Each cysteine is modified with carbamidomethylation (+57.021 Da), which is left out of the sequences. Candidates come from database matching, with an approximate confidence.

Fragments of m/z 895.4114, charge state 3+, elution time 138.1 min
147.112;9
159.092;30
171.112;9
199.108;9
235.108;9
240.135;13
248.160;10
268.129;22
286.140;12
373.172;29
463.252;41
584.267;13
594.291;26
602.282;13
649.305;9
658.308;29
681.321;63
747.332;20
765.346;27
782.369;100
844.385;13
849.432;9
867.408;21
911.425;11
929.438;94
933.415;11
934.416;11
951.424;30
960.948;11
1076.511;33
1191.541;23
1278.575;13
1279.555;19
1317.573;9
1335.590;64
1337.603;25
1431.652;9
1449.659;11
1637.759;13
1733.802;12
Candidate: GSLDSAAYWPTSLGSDFFTSMNTTK
Confidence: 99%
Modifications: none | Formula: C119H174N28O41S | Mass error: +0.4 ppm | Bond coverage: 15 of 24 | Protein's organism: Bdellovibrio bacteriovorus | Neutral mass: 2683.212 Da | Residues whose order the peaks leave open: G1-D4, S5-A7, P10-L13, N22-T23
Labelled peaks:
147.112	y1
159.092	immonium W
171.112	internal LG
199.108	internal PT
235.108	internal AY
240.135	b3-H2O
248.160	y2
268.129	internal PTS-H2O
286.140	internal PTS
373.172	b4
463.252	y4
584.267	b7-H2O
594.291	y5
602.282	b7
681.321	y6
747.332	b8-H2O
765.346	b8
782.369	y7
867.408	y16++
911.425	y8-H2O
929.438	y8
933.415	b9-H2O
934.416	b9-H2O M+1
951.424	b9
1076.511	y9
1191.541	y10
1278.575	y11
1317.573	y12-H2O
1335.590	y12
1431.652	y13-NH3
1733.802	y16

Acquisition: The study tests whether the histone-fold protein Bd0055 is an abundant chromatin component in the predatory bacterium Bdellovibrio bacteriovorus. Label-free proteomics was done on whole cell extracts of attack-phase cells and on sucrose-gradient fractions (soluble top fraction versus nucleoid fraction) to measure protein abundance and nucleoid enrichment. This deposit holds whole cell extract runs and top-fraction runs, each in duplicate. Whole cell extracts or sucrose-gradient fractions digested with LysC/trypsin (iST PreOmics kit); nano-LC C18 with DMSO/formic acid gradients; data-dependent positive mode on Q Exactive (HCD) or LTQ Orbitrap Velos (CID); MaxQuant label-free quantification. Experimental condition: organism: Bdellovibrio bacteriovorus; material: cells; extract: whole cell extract; method: Q Exactive, HCD, 120 min gradient. Proteolysis was carried out with trypsin. Fragmented by HCD.